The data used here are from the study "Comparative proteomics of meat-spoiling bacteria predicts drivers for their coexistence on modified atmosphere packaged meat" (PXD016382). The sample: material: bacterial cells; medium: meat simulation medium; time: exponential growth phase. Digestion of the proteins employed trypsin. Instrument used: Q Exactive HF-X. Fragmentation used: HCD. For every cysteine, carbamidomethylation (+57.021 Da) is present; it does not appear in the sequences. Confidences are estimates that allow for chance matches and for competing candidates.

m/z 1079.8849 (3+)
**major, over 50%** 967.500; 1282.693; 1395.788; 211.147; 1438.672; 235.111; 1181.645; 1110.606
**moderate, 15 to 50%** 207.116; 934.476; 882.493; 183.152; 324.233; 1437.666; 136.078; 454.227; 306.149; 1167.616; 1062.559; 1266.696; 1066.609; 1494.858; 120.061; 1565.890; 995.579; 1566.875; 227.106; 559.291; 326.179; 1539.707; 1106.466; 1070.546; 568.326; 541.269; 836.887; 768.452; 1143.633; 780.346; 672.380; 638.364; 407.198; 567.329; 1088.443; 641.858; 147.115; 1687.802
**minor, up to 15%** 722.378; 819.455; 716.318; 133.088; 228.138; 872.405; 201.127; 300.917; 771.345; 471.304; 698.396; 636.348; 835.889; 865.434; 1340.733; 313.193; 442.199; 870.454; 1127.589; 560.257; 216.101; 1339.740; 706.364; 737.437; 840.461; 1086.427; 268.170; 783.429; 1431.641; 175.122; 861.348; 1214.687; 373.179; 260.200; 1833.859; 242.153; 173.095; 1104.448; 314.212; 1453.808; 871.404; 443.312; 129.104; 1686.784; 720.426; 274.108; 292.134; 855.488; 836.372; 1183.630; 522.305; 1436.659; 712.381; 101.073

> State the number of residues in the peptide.
It has 31 residues.

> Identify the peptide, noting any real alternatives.
AYATH[+15.9949]EGDTGSPEVQIAVLTADINSLNGHLK
Confidence in the match: highly likely, 90%

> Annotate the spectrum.
Imm-Q at 101.073 | y1-H2O at 129.104 | Imm-Y at 136.078 | y1 at 147.115 | a2 at 207.116 | b2 at 235.111 | y2 at 260.200 | internal-GDT at 274.108 | b3 at 306.149 | internal-QIA at 313.193 | internal-VLT at 314.212 | b4 at 407.198 | b5 at 560.257 | y5 at 568.326 | internal-PEVQIA at 638.364 | y13²⁺ at 698.396 | b14²⁺ at 716.318 | y7 at 768.452 | b15-H2O²⁺ at 771.345 | b15²⁺ at 780.346 | b16²⁺ at 836.887 | b8 at 861.348 | b17²⁺ at 872.405 | y8 at 882.493 | y9 at 995.579 | y20²⁺ at 1066.609 | b11-H2O at 1088.443 | y10 at 1110.606 | y11 at 1181.645 | y12 at 1282.693 | y13 at 1395.788 | y14 at 1494.858 | y15 at 1565.890

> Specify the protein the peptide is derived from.
Small ribosomal subunit protein uS15 (rpsO, A0A1D2JQP6, Brochothrix thermosphacta), residues 14 to 44.

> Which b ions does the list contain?
b2, b3, b4, b5, b8, b14, b15, b16 and b17.

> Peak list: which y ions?
y1, y2, y5, y7, y8, y9, y10, y11, y12, y13, y14, y15 and y20.